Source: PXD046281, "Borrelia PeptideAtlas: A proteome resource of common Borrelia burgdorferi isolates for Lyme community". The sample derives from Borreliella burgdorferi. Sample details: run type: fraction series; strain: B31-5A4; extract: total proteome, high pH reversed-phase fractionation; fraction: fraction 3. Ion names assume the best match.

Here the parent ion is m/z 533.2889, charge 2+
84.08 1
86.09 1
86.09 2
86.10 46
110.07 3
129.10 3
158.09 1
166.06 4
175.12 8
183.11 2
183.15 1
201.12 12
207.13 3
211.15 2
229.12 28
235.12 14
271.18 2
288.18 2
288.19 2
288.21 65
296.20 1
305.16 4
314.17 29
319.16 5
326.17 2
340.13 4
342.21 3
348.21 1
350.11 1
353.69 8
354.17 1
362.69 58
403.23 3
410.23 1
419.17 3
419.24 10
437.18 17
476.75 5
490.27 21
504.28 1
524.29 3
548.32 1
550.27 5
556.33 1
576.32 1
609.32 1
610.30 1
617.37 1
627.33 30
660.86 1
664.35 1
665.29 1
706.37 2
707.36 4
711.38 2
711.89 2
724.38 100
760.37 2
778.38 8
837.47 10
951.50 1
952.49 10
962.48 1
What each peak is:
m/z 288.21: y2
m/z 724.38: y5
m/z 362.69: y5++
m/z 837.47: y6
m/z 419.24: y6++
m/z 952.49: y7
m/z 476.75: y7++
m/z 229.12: b2
m/z 342.21: b3
m/z 778.38: b6
m/z 271.18: y2-NH3
m/z 437.18: y3-H2O
m/z 550.27: y4-H2O
m/z 706.37: y5-H2O
m/z 707.36: y5-NH3
m/z 353.69: y5-H2O++
m/z 410.23: y6-H2O++
m/z 760.37: b6-H2O
m/z 201.12: a2
m/z 524.29: precursor-H2O++
m/z 86.10: immonium L/I
Assignment: IN[+0.9840]LRLS[+79.9663]RL
Confidence in the match: moderate, 80%
Other possibilities: none
Precursor neutral mass: 1064.563 Da